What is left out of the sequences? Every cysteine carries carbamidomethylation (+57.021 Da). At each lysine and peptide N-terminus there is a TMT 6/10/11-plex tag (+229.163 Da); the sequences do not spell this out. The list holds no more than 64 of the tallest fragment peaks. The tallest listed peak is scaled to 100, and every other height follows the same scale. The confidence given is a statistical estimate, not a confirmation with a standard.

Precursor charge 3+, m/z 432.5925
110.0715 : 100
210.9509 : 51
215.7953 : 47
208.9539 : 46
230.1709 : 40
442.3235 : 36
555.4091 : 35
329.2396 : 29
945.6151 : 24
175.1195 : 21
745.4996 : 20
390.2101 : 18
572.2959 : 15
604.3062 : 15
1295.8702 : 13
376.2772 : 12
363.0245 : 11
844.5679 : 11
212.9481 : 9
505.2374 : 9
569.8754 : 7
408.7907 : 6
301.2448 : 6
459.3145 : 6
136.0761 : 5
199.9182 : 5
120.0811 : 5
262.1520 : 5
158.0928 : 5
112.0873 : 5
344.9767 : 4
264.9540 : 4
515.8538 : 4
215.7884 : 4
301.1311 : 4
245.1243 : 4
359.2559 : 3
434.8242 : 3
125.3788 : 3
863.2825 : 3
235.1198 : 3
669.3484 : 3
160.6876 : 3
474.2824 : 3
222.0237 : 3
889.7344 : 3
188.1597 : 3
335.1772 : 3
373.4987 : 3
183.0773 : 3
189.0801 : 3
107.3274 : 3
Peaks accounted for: y1 +R at 175.1195, y2 +S at 262.1520, y3 +Q at 390.2101, y4 +D at 505.2374, y5 +V at 604.3062, b1 +V at 329.2396, b2 +I at 442.3235, b3 +L at 555.4091, y1-NH3 at 158.0928, y2-NH3 at 245.1243, a1 at 301.2448, H immonium at 110.0715, R-NH3 immonium at 112.0873, cleaved tag at 230.1709
First choice: VILHVDQSR (confidence 99%)
Mods: only the fixed ones | Formula: C54[13C]4H99N16[15N]O16 | Precursor error: -0.3 ppm | Bond coverage: 8 of 8 | Organism: Homo sapiens | Order taken from the database: none

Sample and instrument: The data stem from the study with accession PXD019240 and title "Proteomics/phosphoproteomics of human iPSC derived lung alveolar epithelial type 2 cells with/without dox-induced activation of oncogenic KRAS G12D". Source species: Homo sapiens. Experimental condition: strain: iPSC line with NKX2-1 GFP and SFTPC tdTomato reporters; material: iPSC-derived alveolar epithelial type 2 cells; genotype: doxycycline-inducible KRAS G12D in AAVS1; extract: whole proteome; tmt mix: doxycycline vs vehicle. The enzyme used for digestion was trypsin. Instrument: Q Exactive HF-X. The software merged each recognised isotope cluster into one peak at charge 1.